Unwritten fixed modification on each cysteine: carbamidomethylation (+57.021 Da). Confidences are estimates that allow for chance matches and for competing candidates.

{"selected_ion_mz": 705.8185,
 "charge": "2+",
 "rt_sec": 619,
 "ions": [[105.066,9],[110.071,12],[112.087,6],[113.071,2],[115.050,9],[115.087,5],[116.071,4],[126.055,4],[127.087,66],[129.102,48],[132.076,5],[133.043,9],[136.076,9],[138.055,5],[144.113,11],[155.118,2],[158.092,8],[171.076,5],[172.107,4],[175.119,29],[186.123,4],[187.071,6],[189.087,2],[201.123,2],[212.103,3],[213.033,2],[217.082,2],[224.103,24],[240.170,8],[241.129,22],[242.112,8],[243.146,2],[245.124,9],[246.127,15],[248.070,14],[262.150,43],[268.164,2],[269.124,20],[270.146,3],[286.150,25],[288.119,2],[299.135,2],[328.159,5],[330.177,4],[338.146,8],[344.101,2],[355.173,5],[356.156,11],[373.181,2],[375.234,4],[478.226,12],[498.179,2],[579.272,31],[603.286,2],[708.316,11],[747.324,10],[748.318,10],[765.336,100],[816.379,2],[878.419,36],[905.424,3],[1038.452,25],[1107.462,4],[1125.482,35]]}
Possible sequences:
  GGK[+43.0058]SCIGETSESR - 80%
  [+43.0058]-GGKSCIGETSESR - 5%
Source protein: Complement component C7 (C7, A0ABM5D1R9)
Taxon: Vicugna pacos
Measured neutral mass: 1409.622 Da
Annotated peaks under the best match: 112.087 is imm. R-NH3, 115.050 is b2, 133.043 is imm. C(cam), 158.092 is y1-NH3, 171.076 is internal TS-H2O, 175.119 is y1, 187.071 is internal GE, 189.087 is internal TS, 217.082 is internal SE, 245.124 is y2-NH3, 248.070 is internal SC, 262.150 is y2, 269.124 is b3-NH3, 286.150 is b3, 288.119 is internal GET, 355.173 is b4-H2O, 356.156 is b4-NH3, 373.181 is b4, 478.226 is y4, 579.272 is y5, 708.316 is y6, 747.324 is y7-H2O, 765.336 is y7, 878.419 is y8, 1038.452 is y9, 1107.462 is y10-H2O, 1125.482 is y10

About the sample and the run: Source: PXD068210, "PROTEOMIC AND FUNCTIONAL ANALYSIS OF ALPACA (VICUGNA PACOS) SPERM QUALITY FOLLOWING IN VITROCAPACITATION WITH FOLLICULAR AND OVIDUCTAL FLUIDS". The material is from Vicugna pacos. The study asks how follicular fluid and oviductal fluid from the peri-ovulatory female tract shape alpaca sperm capacitation. Pooled sperm were incubated in Fert-TALP alone or with 20% follicular or oviductal fluid, and sperm function and proteomes were compared. The fluids themselves were also profiled. The runs here are duplicate injections of pooled follicular fluid. Recorded for this sample: material: follicular fluid; time: preovulatory (7-9 mm follicles). Proteins were cut into peptides with trypsin. Note that the data were acquired on Q Exactive with HCD fragmentation.